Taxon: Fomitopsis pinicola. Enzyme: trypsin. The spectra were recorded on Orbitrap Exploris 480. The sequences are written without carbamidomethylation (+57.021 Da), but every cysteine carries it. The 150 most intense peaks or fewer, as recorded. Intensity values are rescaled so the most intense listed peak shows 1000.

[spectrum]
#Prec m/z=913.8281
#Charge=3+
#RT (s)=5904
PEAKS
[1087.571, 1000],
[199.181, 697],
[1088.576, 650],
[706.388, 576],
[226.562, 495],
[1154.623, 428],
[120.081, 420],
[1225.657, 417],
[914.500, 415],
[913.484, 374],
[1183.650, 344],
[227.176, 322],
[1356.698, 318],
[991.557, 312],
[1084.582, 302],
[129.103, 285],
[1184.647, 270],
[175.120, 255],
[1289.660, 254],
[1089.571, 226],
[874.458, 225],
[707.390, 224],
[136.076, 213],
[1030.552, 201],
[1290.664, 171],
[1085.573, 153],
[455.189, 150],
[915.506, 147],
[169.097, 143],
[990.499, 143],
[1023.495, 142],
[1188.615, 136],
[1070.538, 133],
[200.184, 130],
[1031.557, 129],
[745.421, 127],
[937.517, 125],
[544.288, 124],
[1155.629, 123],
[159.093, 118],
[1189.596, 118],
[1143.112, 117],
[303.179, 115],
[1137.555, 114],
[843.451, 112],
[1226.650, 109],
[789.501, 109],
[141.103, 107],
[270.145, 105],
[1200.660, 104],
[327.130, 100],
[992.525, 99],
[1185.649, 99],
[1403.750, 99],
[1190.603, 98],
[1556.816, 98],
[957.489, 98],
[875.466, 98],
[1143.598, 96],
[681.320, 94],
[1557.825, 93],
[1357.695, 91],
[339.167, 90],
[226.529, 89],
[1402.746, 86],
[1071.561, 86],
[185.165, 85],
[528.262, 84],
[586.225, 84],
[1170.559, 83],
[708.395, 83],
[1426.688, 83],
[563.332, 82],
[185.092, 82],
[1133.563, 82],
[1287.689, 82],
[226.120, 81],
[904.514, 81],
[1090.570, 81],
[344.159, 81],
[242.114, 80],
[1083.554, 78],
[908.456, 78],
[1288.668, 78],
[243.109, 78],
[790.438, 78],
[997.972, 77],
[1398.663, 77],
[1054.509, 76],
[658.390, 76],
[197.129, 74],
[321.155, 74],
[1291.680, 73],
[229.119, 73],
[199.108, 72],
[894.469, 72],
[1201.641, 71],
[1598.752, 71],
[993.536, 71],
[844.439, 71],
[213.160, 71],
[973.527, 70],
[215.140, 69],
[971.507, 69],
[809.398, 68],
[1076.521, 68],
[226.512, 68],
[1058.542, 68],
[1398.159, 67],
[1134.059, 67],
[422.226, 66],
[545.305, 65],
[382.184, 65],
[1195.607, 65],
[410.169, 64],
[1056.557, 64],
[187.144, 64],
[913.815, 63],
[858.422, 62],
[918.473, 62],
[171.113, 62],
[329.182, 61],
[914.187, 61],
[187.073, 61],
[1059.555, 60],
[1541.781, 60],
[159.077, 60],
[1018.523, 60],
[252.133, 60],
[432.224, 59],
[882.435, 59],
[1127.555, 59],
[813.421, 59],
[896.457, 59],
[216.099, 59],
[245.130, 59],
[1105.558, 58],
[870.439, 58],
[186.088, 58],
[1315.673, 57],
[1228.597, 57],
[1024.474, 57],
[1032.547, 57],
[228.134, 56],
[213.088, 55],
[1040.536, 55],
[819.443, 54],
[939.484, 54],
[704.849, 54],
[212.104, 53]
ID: LLPHSLEFFVPATSLGGVESLIEQR
How sure: confident
Modifications: none | Molecular formula: C126H199N31O37 | Explained intensity: 38% | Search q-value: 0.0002 | Source protein: Cystathionine gamma-synthase (FOMPIDRAFT_1117792, S8FNA6) | Residues: 331-355 | Observed mass: 2738.462 Da
Ions assigned: 175.120 y1; 303.179 y2; 432.224 y3; 545.305 y4; 658.390 y5; 745.421 y6; 874.458 y7; 973.527 y8; 1030.552 y9; 1087.571 y10; 544.288 y10^2; 1200.660 y11; 1287.689 y12; 1556.816 y15; 227.176 b2; 790.438 b7; 937.517 b8; 1084.582 b9; 1183.650 b10; 1154.623 b22^2; 1070.538 y10-NH3; 819.443 y16-H2O^2; 1032.547 b20-H2O^2; 199.181 a2; 228.134 internal-LGG; 252.133 internal-PAT-H2O; 270.145 internal-PAT; 120.081 F immonium; 200.184 a2+i; 875.466 y7+i; 1031.557 y9+i; 1088.576 y10+i; 1089.571 y10+2i; 1090.570 y10+3i; 1184.647 b10+i; 1185.649 b10+2i; 1557.825 y15+i